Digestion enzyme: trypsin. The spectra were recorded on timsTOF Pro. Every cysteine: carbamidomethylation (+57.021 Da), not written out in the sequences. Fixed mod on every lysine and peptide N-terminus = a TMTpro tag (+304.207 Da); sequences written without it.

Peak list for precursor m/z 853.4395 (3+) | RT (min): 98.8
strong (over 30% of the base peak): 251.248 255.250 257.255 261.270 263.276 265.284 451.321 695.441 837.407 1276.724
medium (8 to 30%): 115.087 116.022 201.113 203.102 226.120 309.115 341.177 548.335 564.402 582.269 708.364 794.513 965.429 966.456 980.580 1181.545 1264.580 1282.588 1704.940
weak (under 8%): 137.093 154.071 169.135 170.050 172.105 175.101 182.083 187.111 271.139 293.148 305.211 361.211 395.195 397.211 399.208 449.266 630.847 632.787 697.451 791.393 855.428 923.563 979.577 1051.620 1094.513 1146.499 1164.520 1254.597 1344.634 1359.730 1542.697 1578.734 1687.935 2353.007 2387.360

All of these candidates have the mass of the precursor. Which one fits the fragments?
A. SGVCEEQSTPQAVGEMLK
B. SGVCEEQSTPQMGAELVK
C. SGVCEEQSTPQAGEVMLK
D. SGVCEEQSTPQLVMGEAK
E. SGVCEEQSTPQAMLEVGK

Select C (SGVCEEQSTPQAGEVMLK).

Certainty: 0.99
Interpreted peaks: {"449.266": "b2", "451.321": "y1", "548.335": "b3", "564.402": "y2", "695.441": "y3", "708.364": "b4", "794.513": "y4", "837.407": "b5", "923.563": "y5", "966.456": "b6", "980.580": "y6", "1051.620": "y7", "1094.513": "b7", "1164.520": "b8-NH3", "1181.545": "b8", "1254.597": "a9", "1264.580": "b9-H2O", "1276.724": "y9", "1282.588": "b9", "1578.734": "b12"}